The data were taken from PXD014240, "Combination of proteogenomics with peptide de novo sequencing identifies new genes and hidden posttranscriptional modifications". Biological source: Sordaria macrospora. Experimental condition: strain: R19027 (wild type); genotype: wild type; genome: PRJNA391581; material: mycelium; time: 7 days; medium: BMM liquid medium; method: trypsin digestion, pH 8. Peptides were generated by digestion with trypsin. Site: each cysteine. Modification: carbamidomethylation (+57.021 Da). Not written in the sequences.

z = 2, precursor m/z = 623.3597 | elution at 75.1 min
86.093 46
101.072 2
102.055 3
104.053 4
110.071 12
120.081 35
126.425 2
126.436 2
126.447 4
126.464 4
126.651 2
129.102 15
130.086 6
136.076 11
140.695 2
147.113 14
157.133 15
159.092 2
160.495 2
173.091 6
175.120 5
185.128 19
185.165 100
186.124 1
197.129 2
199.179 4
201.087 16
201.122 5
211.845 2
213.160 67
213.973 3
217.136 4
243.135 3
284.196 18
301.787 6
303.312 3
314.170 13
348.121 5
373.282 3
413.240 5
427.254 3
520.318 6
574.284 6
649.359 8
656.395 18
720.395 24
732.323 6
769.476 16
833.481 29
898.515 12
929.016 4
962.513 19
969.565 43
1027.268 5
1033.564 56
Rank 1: VLAELAEM(ox)ILK
Confidence: 0.99
Other contenders: none
Mods: oxidation on M8
Calculated monoisotopic mass: 1244.7050 Da
Explained intensity: 71%
Bond coverage: 8 of 10
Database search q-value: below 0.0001
Source protein: NADP-dependent oxidoreductase domain-containing protein (SMACR_03307, A0A8S9A1J7)
Species: Sordaria macrospora
Neutral mass: 1244.705 Da
Ion assignments:
ion	m/z
y1	147.113
y3	373.282
y4	520.318
y5	649.359
y6	720.395
y7	833.481
y8	962.513
y9	1033.564
b2	213.160
b3	284.196
b4	413.240
y1-18	129.102
y1-17	130.086
y6-64	656.395
y9-64	969.565
a2	185.165
int. LA-28	157.133
int. AE-28	173.091
int. LA	185.128
int. AE	201.087
int. EL	243.135
int. LAE	314.170
int. AEM(ox)	348.121
int. LAEL	427.254
immonium E	102.055
immonium M	104.053